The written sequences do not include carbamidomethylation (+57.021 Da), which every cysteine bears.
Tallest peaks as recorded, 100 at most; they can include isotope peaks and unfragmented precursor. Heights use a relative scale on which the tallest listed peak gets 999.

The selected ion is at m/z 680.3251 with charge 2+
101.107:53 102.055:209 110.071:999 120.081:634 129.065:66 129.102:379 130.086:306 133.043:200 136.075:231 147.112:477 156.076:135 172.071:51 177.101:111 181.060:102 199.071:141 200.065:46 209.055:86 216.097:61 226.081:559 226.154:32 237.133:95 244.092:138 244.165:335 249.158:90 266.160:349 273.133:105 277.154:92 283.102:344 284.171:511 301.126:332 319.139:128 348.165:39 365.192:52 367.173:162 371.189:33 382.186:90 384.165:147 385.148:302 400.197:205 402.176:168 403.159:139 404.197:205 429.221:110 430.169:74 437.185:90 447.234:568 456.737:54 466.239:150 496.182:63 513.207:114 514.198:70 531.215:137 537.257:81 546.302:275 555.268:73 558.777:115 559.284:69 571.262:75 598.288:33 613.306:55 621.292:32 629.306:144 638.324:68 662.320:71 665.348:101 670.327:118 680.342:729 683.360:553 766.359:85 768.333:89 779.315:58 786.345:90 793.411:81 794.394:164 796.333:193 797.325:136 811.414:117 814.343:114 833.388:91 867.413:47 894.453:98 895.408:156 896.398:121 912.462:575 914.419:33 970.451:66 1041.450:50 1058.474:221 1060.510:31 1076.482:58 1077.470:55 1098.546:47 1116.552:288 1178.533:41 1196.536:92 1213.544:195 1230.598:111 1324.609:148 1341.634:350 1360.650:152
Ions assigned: 101.107 imm. K, 102.055 a1, 110.071 imm. H, 120.081 imm. F, 129.102 y1-H2O, 130.086 y1-NH3, 136.075 imm. Y, 147.112 y1, 172.071 int NG, 216.097 a2, 226.081 b2-H2O, 237.133 int HV, 244.092 b2, 266.160 y2-H2O, 273.133 int YH-CO, 283.102 b3-H2O, 284.171 y2, 301.126 int YH, 319.139 int NGF, 365.192 int QHV, 367.173 int TQH, 400.197 int HVY, 429.221 y3-H2O, 430.169 b4-H2O, 447.234 y3, 456.737 y7^2, 466.239 int TQHV, 531.215 b5-H2O, 537.257 int HVYH, 546.302 y4, 558.777 y9^2, 559.284 y9^2 iso1, 683.360 y5, 786.345 a7, 794.394 y6-NH3, 796.333 b7-H2O, 797.325 b7-NH3, 811.414 y6, 814.343 b7, 894.453 y7-H2O, 895.408 b8-H2O, 912.462 y7, 1058.474 b9-H2O, 1076.482 b9, 1098.546 y9-H2O, 1116.552 y9, 1213.544 b10, 1230.598 y10
Best candidate: ENGFTQHVYHK
Confidence: very strong
Other contenders: -
Mods: none
Chemical formula: C61H86N18O18
Mass error: -0.8 ppm
Explained intensity: 65%
Bonds covered: 9 of 10
Residues whose order the peaks leave open: G3-F4

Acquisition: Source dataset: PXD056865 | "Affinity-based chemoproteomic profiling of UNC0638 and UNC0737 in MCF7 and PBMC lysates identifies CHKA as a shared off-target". The sample analysed here came from Homo sapiens. The sample: strain: peripheral blood mononuclear cells; material: whole cell lysate; extract: affinity pull-down on immobilised UNC0965 (biotinylated UNC0638). The digesting enzyme was trypsin. The mass spectrometer used for acquisition was Q Exactive. The software merged each recognised isotope cluster into one peak at charge 1.